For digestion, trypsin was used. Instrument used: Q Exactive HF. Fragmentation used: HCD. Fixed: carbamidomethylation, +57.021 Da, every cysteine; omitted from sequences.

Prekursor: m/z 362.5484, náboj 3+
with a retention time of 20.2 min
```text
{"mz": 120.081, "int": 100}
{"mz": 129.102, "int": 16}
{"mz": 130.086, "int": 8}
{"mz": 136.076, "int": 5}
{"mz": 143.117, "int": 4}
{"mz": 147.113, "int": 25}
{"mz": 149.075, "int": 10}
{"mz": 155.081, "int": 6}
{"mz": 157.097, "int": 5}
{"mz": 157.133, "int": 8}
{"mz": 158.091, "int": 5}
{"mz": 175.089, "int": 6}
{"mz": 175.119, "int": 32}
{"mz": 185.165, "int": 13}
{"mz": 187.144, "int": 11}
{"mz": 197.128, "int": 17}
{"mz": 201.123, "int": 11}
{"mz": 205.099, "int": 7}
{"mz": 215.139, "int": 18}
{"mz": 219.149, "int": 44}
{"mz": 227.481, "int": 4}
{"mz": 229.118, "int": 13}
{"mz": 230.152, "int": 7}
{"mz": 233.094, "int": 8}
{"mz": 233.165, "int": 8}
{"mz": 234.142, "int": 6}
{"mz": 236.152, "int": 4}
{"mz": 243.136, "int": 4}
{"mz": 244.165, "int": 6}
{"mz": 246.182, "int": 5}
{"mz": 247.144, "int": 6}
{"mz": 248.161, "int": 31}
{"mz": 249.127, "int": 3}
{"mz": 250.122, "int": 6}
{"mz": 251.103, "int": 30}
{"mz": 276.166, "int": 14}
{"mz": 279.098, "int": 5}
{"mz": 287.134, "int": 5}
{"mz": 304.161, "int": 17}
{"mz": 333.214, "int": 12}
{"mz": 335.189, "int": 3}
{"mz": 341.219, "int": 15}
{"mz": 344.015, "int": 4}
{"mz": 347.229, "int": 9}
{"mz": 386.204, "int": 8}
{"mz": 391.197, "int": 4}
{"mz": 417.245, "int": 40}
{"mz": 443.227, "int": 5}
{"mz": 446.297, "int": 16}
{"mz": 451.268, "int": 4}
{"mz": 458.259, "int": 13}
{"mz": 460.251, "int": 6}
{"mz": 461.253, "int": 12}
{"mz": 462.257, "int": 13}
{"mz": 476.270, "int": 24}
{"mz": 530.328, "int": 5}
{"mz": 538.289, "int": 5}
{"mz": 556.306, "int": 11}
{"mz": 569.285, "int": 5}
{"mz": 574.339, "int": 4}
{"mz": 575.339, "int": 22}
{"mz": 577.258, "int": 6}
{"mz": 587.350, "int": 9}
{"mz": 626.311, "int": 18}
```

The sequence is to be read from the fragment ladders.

The precursor, m/z 362.5484 with charge state 3+, has neutral mass 1084.623 Da.

Series: y; read from: C-terminus; start: water plus a proton (19.018):
y1 175.119: +156.101 = R
y2 304.161: +129.042 = E
y3 417.245: +113.084 = L/I
y4 530.328: +113.083 = L/I
y5 587.350: +57.022 = G
How far from the last y ion to MH+? 498.28 = an unread stretch

The b ladder begins at 1.007 (a proton) and is read from the N-terminus:
b ion 386.204: +385.197 = an unread stretch
b ion 556.306: +170.102 = a gap that fits A + V, or G + L/I (order open)

The complement of y 587.350 lies 113.08 from b 386.204: L/I

So far the sequence reads <385.197>LGLLER, with masses in place of the unread parts. Leu and Ile weigh the same, so both are written L.

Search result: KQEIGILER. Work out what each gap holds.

The gap of 385.197 is KQE, calculated 385.196.
Whole peptide: calculated 1084.624 Da, measured 1084.623.

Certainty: almost certain, 99%
Peak assignments:
120.08,b2-H2O++
158.09,y1-NH3
175.12,y1
287.13,y2-NH3
304.16,y2
386.20,b3
417.25,y3
530.33,y4
556.31,b5
587.35,y5